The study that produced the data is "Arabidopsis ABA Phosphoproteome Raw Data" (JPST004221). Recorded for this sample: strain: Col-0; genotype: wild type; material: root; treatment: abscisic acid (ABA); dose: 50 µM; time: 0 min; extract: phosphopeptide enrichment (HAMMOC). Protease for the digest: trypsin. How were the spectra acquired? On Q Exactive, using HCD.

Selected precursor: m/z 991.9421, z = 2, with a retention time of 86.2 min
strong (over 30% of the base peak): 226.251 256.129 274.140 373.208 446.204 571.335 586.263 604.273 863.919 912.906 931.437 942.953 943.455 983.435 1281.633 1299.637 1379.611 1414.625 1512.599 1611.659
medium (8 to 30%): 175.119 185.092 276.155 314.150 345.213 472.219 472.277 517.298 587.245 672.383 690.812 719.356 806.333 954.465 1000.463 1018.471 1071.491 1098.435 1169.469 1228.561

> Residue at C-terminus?
That is lysine (K).

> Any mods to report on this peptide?
The answer is yes: phosphorylation on S10.

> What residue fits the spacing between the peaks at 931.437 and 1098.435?
The difference is 166.998, which corresponds to serine (S) with phosphorylation, residue mass 166.998.

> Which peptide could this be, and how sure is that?
#1 ASPSFNPLAS(ph)PDSDAGIEK	0.99

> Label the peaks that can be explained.
943.455: precursor-H3PO4^2 iso1; 1379.611: y13; 912.906: y17^2; 931.437: y9; 1281.633: y13-H3PO4; 942.953: precursor-H3PO4^2; 863.919: y17-H3PO4^2; 446.204: internal PSFN; 256.129: b3; 586.263: b6-H2O; 983.435: precursor-NH3^2; 604.273: b6; 1098.435: y10; 185.092: internal SP; 1071.491: y11-H3PO4; 1169.469: y11; 517.298: y5; 276.155: y2; 472.219: b5-H2O; 1000.463: y10-H3PO4; 719.356: y7; 587.245: b6-NH3; 954.465: b10-H3PO4